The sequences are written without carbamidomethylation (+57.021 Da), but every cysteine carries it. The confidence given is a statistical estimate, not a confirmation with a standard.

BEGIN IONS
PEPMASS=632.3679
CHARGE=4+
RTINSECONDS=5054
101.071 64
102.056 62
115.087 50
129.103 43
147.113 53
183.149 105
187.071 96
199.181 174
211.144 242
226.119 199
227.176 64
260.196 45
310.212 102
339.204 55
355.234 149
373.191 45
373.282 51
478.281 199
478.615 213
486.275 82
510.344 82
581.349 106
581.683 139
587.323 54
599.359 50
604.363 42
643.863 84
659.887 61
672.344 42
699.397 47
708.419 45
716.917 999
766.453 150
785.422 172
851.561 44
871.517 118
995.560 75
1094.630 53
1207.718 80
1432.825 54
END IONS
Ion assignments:
716.917 → y12++
211.144 → int(PL)
478.615 → y12+++ isotope
226.119 → int(PQ)
478.281 → y12+++
199.181 → a2
785.422 → b7
766.453 → y13++
355.234 → b3
581.683 → y15+++ isotope
871.517 → y15++
581.349 → y15+++
183.149 → int(PL-CO)
310.212 → int(PLV)
187.071 → int(GE)
486.275 → b4
1207.718 → y10
995.560 → b9
227.176 → b2
101.071 → immonium Q
102.056 → immonium E
659.887 → y11-NH3++
339.204 → int(PQL)
1432.825 → b13
1094.630 → b10
373.282 → y3
599.359 → b5
708.419 → y12-NH3++
260.196 → y2
373.191 → int(IQM)
604.363 → y10++
Proposed peptide: LIQMLGEPLVPQLQ[+0.9840]DKVHLLKL, probability 0.65; LIQMLGEPLVPQ[+0.9840]LQDKVHLLKL, probability 0.20
Protein: SUMO-interacting motif-containing protein 1 (SIMC1, Q8NDZ2) | Measured neutral mass: 2525.442 Da

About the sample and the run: Source organism: Homo sapiens. Recorded for this sample: strain: Jurkat; extract: K-GG peptide immunoprecipitation; method: SILAC triple labelling (light/medium/heavy), basic reversed-phase fractionation; fraction: basic reversed-phase fraction 8. The experiment used HCD for fragmentation.